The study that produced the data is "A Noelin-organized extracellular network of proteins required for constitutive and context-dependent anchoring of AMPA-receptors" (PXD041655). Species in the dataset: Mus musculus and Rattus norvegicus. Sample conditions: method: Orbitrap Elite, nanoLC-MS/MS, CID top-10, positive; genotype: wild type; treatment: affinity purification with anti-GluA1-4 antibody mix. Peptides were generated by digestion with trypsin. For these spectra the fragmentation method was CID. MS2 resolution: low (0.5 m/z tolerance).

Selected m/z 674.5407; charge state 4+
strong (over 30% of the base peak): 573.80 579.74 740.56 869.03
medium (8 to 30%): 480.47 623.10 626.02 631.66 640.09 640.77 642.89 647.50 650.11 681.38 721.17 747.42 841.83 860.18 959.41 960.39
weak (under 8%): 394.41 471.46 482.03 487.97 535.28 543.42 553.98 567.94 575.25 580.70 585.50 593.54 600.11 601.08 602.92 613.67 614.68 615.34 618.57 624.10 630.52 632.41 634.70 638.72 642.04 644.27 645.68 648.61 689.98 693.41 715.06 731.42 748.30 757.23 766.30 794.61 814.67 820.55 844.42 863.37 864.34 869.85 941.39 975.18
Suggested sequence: DGPQHPDPDPC(cam)TQTSMHTSGSLSSR - confident
PTMs: carbamidomethylation on C11
Theoretical neutral mass: 2694.1398 Da
Mass error: -2.3 ppm
Intensity explained: 54%
Measured neutral mass: 2694.134 Da
Order taken from the database: D1-G2, P3-H5, P10-C11, T12-Q13, T14-T18, S19-R25
Assignments:
693.41 → y7
626.02 → y12++
740.56 → y14++ +TQ
869.03 → y16++ +PC(cam)
579.74 → y16+++
721.17 → y20+++
841.83 → y23+++ +PQH
535.28 → b5
632.41 → b6 +P
747.42 → b7 +D
844.42 → b8 +P
959.41 → b9 +D
480.47 → b9++
573.80 → y16-H2O+++
748.30 → b7 13C
960.39 → b9 13C